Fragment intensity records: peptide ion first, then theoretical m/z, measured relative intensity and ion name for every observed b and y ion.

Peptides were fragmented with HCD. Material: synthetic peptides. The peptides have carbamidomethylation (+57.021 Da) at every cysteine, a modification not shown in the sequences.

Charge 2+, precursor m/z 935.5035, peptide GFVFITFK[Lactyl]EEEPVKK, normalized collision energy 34
147.113 17 y_1
205.097 61 b_2
275.208 20 y_2
304.166 100 b_3
451.234 20 b_4
471.329 69 y_4
600.372 11 y_5
603.324 3 y_9++
710.390 6 y_11++
729.414 14 y_6
858.457 24 y_7
1058.573 42 y_8
1205.641 34 y_9
1306.689 84 y_10
1419.773 29 y_11
1566.841 21 y_12

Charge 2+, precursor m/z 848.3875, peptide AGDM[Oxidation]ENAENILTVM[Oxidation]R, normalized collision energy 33
129.066 6 b_2
175.119 68 y_1
244.093 60 b_3
322.154 43 y_2
391.128 29 b_4
421.223 46 y_3
520.171 25 b_5
522.270 100 y_4
634.214 8 b_6
635.354 75 y_5
705.251 7 b_7
748.439 23 y_6
834.293 8 b_8
862.482 42 y_7
991.524 59 y_8
1062.561 49 y_9
1176.604 39 y_10
1305.647 27 y_11

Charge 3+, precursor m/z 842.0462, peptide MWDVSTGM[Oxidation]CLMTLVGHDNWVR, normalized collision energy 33
175.119 46 y_1
274.187 10 y_2
318.127 43 b_2
433.154 100 b_3
442.212 8 y_7++
532.222 7 b_4
574.310 28 y_4
689.337 21 y_5
826.395 19 y_6
883.417 99 y_7
982.485 54 y_8
1095.569 41 y_9
1196.617 48 y_10
1327.658 45 y_11
1440.742 8 y_12